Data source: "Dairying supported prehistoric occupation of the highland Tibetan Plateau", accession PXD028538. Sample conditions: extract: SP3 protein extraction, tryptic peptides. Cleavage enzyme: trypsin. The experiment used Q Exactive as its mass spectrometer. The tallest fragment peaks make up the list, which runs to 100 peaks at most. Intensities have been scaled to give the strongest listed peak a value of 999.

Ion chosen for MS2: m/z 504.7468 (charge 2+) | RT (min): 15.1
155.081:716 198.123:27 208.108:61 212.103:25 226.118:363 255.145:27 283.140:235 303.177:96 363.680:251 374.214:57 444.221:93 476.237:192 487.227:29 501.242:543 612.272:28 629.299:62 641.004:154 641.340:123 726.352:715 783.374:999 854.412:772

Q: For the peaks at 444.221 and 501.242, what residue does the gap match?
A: Observed 57.021, residue mass 57.021, matched to glycine (G).

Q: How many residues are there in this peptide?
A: The peptide is 11 residues long.

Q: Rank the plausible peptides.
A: GPAGPQGPRGD (0.99)

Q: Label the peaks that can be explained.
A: 155.081 = b2, 198.123 = a3, 208.108 = b3-H2O, 226.118 = b3, 255.145 = a4, 283.140 = b4, 363.680 = y7(2+), 444.221 = y4, 476.237 = y10(2+), 501.242 = y5, 612.272 = y6-NH3, 629.299 = y6, 726.352 = y7, 783.374 = y8, 854.412 = y9

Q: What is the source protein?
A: Collagen alpha-1(I) chain (COL1A1, P02452), residues 1085 to 1095.